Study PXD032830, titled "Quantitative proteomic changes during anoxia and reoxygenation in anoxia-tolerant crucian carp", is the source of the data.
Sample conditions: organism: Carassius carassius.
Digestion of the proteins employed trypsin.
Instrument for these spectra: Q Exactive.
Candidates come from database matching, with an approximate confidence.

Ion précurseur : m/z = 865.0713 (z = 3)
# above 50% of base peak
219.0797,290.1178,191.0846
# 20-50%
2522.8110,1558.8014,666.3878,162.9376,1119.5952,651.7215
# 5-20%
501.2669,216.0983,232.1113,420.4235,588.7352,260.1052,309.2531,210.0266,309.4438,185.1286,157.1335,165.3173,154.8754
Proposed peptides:
#1 SMALC[+57.0215]VSQC[+57.0215]PSEELATYYDLKK | tentative, 60%
Measured neutral mass: 2592.192 Da
Ion assignments: 219.0797 -> b2, 290.1178 -> b3, 191.0846 -> a2, 666.3878 -> y5, 501.2669 -> y8^2, 216.0983 -> int. SQ, 232.1113 -> int. C[+57.0215]V-CO, 260.1052 -> int. C[+57.0215]V, 185.1286 -> int. AL, 157.1335 -> int. AL-CO